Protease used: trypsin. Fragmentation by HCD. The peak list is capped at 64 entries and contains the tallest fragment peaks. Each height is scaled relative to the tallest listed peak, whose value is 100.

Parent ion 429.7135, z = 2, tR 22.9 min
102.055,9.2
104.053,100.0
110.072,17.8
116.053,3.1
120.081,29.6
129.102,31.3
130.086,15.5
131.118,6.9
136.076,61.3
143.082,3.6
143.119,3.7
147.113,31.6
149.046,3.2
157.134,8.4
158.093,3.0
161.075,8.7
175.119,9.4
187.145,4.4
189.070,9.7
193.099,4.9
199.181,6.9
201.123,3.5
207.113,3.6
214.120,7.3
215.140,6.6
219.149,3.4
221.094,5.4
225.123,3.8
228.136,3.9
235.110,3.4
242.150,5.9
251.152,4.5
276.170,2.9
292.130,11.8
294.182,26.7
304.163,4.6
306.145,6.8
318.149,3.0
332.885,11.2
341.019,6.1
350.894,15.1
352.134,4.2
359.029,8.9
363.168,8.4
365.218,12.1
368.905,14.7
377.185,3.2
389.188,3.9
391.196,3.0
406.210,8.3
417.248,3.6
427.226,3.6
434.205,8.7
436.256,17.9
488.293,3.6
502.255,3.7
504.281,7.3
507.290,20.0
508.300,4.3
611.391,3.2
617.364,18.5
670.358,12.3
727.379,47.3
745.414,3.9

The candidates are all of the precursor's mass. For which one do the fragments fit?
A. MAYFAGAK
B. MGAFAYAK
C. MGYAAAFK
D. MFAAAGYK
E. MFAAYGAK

Answer: C, MGYAAAFK.

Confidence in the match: almost certain, 99%
Identified fragments:
m/z 147.113: y1
m/z 294.182: y2
m/z 365.218: y3
m/z 436.256: y4
m/z 507.290: y5
m/z 670.358: y6
m/z 727.379: y7
m/z 189.070: b2
m/z 352.134: b3
m/z 129.102: y1-18
m/z 130.086: y1-17
m/z 276.170: y2-18
m/z 161.075: a2
m/z 143.082: internal AA
m/z 193.099: internal GY-28
m/z 207.113: internal YA-28
m/z 214.120: internal AAA
m/z 221.094: internal GY
m/z 235.110: internal YA
m/z 292.130: internal GYA
m/z 306.145: internal YAA
m/z 363.168: internal GYAA
m/z 377.185: internal YAAA
m/z 104.053: Imm-M
m/z 120.081: Imm-F
m/z 136.076: Imm-Y